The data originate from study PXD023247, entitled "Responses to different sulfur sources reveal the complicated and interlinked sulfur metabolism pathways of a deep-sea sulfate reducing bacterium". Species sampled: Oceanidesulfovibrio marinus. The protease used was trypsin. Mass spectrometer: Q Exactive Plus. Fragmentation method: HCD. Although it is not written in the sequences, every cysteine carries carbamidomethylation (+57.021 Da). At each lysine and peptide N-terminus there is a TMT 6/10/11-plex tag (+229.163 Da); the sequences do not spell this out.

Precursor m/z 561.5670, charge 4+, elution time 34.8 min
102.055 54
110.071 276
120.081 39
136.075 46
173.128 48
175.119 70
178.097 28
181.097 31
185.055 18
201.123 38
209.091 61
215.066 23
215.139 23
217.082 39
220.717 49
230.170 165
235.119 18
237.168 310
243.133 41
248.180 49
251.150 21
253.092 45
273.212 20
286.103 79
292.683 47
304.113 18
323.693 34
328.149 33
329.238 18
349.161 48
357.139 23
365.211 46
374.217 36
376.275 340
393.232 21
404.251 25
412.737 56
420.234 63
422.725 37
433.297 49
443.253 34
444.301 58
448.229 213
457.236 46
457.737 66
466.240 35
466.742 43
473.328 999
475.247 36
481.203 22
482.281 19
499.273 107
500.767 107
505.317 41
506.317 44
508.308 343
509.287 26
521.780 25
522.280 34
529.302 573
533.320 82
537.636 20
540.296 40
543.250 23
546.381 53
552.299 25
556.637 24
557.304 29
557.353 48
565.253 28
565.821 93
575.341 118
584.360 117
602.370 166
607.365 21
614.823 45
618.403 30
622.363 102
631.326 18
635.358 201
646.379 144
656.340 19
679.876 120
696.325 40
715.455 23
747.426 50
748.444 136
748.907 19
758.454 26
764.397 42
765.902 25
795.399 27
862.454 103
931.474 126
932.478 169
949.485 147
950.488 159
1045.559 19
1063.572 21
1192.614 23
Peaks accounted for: 376.28 (y1 +K) | 433.30 (y2 +G) | 546.38 (y3 +L) | 758.45 (y5 +PD) | 508.31 (y7(2+) +TR) | 565.82 (y8(2+) +N[+0.9840]) | 622.36 (y9(2+) +I) | 679.88 (y10(2+) +D) | 499.27 (y11(3+) +H) | 393.23 (b1 +Y) | 506.32 (b2 +I) | 635.36 (b3 +E) | 748.44 (b4 +I) | 443.25 (b5(2+) +H) | 500.77 (b6(2+) +D) | 557.30 (b7(2+) +I) | 614.82 (b8(2+) +N[+0.9840]) | 656.34 (b9-H2O(2+)) | 607.37 (a3) | 481.20 (internal HDIN[+0.9840]) | 102.06 (immonium E) | 110.07 (immonium H) | 136.08 (immonium Y) | 230.17 (tag ion)
First choice: YIEIHDIN[+0.9840]TRPDLGK
Probability correct: 0.99
Other candidates: none close
Modified residues: deamidation on N8
Elemental formula: C95[13C]8H165N23[15N]2O30
Theoretical neutral mass: 2242.2363 Da
Error: +1.1 ppm
Residues the ladder does not order: T9-R10, P11-D12